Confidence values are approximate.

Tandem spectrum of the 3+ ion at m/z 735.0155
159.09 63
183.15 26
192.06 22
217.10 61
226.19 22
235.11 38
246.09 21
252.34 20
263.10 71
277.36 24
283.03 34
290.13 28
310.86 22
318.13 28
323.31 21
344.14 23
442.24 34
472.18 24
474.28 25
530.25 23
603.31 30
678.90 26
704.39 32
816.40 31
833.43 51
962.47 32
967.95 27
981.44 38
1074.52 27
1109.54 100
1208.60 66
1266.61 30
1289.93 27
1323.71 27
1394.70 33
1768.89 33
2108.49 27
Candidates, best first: {"FDTTVNMWVFEEMVNGRK": "strong"}
Modifications: none; Calculated mass: 2202.0238 Da; Precursor mass error: +0.4 ppm; Share of listed intensity explained: 49%; Species: Sparus aurata; Measured neutral mass: 2202.025 Da; Stretches of unproven order: F1-D2, T3-M7, M13-V14, N15-K18
Peak annotations: 1109.54 (y9), 263.10 (b2), 1208.60 (y10), 159.09 (imm(W)), 833.43 (y7), 235.11 (a2), 1394.70 (y11), 704.39 (y6), 962.47 (y8), 816.40 (y7-17), 318.13 (internal MW), 290.13 (internal MW-28), 474.28 (y4), 246.09 (internal NM)

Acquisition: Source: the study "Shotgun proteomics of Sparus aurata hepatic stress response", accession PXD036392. Taxon: Sparus aurata. Protein cleavage by trypsin. The measurements were made on Q Exactive.